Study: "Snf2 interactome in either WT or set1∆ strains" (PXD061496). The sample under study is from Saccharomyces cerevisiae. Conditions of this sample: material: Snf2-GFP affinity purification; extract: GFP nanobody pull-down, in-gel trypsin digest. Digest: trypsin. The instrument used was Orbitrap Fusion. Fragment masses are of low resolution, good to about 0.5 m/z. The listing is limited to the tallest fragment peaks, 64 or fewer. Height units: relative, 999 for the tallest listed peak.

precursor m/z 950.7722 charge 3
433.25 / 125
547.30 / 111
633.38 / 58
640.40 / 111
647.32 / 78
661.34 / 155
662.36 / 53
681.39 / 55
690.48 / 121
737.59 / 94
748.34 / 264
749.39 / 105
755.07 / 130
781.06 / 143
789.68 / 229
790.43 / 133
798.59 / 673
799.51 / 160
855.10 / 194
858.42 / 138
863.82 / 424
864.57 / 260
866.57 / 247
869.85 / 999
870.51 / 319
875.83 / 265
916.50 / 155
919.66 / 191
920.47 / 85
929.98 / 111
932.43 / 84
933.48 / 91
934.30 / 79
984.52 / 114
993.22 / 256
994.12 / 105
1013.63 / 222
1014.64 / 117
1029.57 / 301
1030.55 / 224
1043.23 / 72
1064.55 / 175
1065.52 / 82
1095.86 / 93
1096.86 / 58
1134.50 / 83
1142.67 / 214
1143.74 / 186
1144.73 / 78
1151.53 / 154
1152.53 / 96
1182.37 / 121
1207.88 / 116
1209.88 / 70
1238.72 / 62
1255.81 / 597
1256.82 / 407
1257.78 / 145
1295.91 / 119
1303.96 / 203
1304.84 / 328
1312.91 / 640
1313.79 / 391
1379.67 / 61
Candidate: ILPLSNEVFEISENNSDSNSNNN[Deamidated]GNK
Confidence: 0.75
Alternative assignments: ILPLSNEVFEISENNSDSNSNNNGN[Deamidated]K, 0.15; ILPLSNEVFEISENNSDSNSNN[Deamidated]NGNK, 0.05
The peaks do not settle the modification site.
From protein: SWI/SNF chromatin-remodeling complex subunit SWI1 (SWI1, P09547)
Organism: Saccharomyces cerevisiae
Precursor neutral mass: 2849.295 Da
Ion assignments for the leading candidate:
433.25: y4
547.30: y5
633.38: y12++
661.34: y6
662.36: y6 M+1
681.39: y13-H2O++
690.48: y13++
748.34: y7
749.39: y7 M+1
755.07: y14++
798.59: y15++
855.10: y16++
866.57: b8
919.66: y17++
932.43: y9-NH3
993.22: y18++
1013.63: b9
1014.64: b9 M+1
1043.23: b19-H2O++
1064.55: y10
1065.52: y10 M+1
1095.86: b20++
1134.50: y11-NH3
1142.67: b10
1143.74: b10 M+1
1151.53: y11
1152.53: y11 M+1
1207.88: y22++
1209.88: b22++
1238.72: b11-NH3
1255.81: b11
1256.82: b11 M+1
1295.91: b24++
1312.91: y24++
1379.67: y13